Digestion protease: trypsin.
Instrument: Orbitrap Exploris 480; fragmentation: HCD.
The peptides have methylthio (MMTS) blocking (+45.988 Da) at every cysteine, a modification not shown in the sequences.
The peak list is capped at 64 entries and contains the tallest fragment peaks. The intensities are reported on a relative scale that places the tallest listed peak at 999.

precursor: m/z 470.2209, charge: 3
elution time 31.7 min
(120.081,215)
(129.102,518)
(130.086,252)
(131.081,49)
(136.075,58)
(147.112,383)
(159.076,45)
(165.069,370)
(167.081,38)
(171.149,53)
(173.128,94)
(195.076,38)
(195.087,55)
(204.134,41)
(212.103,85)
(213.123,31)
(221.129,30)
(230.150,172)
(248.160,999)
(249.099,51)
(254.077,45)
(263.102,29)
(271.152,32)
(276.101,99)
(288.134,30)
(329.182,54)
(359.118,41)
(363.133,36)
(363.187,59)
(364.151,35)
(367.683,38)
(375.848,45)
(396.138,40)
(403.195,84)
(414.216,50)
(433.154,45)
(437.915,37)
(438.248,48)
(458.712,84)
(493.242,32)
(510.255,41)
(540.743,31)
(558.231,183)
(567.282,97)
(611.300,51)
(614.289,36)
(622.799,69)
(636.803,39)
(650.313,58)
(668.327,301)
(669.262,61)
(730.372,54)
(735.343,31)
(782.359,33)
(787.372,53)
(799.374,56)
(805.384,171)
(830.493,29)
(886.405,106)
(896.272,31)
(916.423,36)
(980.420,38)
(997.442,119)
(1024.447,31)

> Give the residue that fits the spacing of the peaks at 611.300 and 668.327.
Gap of 57.027 observed, consistent with residue mass 57.021 for glycine (G).

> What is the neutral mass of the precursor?
1407.641 Da; that is (m/z − 1.00728) times 3.

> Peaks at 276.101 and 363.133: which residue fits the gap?
Difference 87.032, in line with serine (S) (residue mass 87.032).

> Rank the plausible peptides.
M(+15.99)QSLQHGTFDTK
Probability correct: 99%
Not ruled out: none found

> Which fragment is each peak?
| m/z | ion |
|---|---|
| 120.08 | Imm-F |
| 129.10 | y1-H2O |
| 130.09 | y1-NH3 |
| 131.08 | int. GT-CO |
| 147.11 | y1 |
| 159.08 | int. GT |
| 195.09 | int. HG |
| 212.10 | b2-CH4SO |
| 230.15 | y2-H2O |
| 248.16 | y2 |
| 263.10 | int. FD |
| 276.10 | b2 |
| 329.18 | int. QSL |
| 363.13 | b3 |
| 363.19 | y3 |
| 364.15 | int. TFD |
| 403.20 | y7²⁺ |
| 458.71 | y8-NH3²⁺ |
| 510.26 | y4 |
| 567.28 | y10²⁺ |
| 611.30 | y5 |
| 622.80 | y11-NH3²⁺ |
| 650.31 | y6-H2O |
| 668.33 | y6 |
| 787.37 | y7-H2O |
| 805.38 | y7 |
| 916.42 | y8-NH3 |

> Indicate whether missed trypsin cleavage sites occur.
Zero missed sites.

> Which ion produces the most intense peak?
m/z: 248.160 | Ion: y2 | Description: the last 2 residues (TK), charge 1+

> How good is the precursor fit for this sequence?
Error -3.1 ppm vs. calculated m/z 470.2224.

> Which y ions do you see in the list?
y1, y2, y3, y4, y5, y6, y7 and y10.